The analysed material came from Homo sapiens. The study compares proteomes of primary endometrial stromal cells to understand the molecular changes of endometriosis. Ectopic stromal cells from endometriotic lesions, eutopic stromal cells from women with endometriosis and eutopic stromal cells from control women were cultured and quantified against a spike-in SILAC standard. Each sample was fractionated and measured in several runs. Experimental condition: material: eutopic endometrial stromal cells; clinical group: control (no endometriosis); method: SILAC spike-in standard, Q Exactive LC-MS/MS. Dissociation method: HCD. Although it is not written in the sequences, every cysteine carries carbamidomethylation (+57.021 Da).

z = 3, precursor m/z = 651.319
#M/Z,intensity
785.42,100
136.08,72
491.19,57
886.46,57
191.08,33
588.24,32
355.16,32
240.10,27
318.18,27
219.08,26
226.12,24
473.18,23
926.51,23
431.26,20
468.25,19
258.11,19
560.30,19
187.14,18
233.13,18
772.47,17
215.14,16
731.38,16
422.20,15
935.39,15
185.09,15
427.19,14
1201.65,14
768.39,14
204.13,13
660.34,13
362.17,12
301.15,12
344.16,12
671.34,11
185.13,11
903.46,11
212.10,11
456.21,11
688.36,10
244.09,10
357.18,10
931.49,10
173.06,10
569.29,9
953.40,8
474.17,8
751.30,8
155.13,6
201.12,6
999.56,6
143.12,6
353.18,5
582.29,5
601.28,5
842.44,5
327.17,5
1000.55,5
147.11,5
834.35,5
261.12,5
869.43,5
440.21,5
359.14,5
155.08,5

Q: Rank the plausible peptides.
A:
1. M(+15.99)AGTNPYTTITPQEINGK (99%)

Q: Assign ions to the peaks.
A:
136.08 immonium Y
147.11 y1
155.08 b2-CH4SO
187.14 internal TI-CO
191.08 a2
204.13 y2
212.10 b3-CH4SO
215.14 internal TI
219.08 b2
226.12 internal PQ
233.13 internal PY-CO
240.10 internal QE-H2O
258.11 internal QE
261.12 internal PY
301.15 y3-NH3
318.18 y3
327.17 internal TPQ
355.16 internal PQE
357.18 internal EIN
359.14 b4-H2O
427.19 b5-CH4SO
431.26 y4
456.21 internal TPQE
468.25 internal PQEI
473.18 b5-H2O
491.19 b5
560.30 y5
582.29 internal PQEIN
588.24 b6
671.34 y6-NH3
688.36 y6
731.38 y13²⁺
751.30 b7
768.39 y7-NH3
785.42 y7
834.35 b8-H2O
869.43 y8-NH3
886.46 y8
935.39 b9-H2O
953.40 b9
1201.65 y11

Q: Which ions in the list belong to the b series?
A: b2, b5, b6, b7 and b9.

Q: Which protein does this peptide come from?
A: Alpha-actinin-1 (ACTN1, P12814), residues 586 to 603.